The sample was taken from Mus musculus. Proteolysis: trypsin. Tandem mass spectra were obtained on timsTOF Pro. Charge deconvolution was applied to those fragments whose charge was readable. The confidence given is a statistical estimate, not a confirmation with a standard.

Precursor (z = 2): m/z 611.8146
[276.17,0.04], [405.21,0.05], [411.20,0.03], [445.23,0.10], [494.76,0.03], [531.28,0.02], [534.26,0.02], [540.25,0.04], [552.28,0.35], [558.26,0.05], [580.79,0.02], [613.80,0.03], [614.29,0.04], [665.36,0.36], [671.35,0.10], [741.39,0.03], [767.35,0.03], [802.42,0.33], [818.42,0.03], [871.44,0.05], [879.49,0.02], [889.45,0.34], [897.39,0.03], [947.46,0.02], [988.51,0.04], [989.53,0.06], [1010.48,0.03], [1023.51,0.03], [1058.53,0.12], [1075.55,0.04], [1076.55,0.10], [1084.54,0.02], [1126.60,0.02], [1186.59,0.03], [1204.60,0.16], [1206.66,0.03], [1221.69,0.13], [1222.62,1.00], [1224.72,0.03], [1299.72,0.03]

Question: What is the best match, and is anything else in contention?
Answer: FSVSHIFETR, probability 99%

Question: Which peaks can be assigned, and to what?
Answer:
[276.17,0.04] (y2), [405.21,0.05] (y3), [411.20,0.03] (int(SVSH)), [445.23,0.10] (y7 2+), [494.76,0.03] (y8 2+), [531.28,0.02] (unknown), [534.26,0.02] (unknown), [540.25,0.04] (b5-H2O), [552.28,0.35] (y4), [558.26,0.05] (b5), [580.79,0.02] (unknown), [613.80,0.03] (unknown), [614.29,0.04] (unknown), [665.36,0.36] (y5), [671.35,0.10] (b6), [741.39,0.03] (unknown), [767.35,0.03] (unknown), [802.42,0.33] (y6), [818.42,0.03] (b7), [871.44,0.05] (y7-H2O), [879.49,0.02] (unknown), [889.45,0.34] (y7), [897.39,0.03] (unknown), [947.46,0.02] (b8), [988.51,0.04] (y8), [989.53,0.06] (unknown), [1010.48,0.03] (unknown), [1023.51,0.03] (unknown), [1058.53,0.12] (y9-NH3), [1075.55,0.04] (y9), [1076.55,0.10] (unknown), [1084.54,0.02] (unknown), [1126.60,0.02] (unknown), [1186.59,0.03] (unknown), [1204.60,0.16] (unknown), [1206.66,0.03] (unknown), [1221.69,0.13] (unknown), [1222.62,1.00] (parent), [1224.72,0.03] (unknown), [1299.72,0.03] (unknown)

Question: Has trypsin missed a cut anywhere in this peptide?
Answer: Zero missed sites.

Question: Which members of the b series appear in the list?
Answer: b5, b6, b7 and b8.

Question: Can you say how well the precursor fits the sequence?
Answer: The error is +0.3 ppm relative to the theoretical m/z of 611.8144.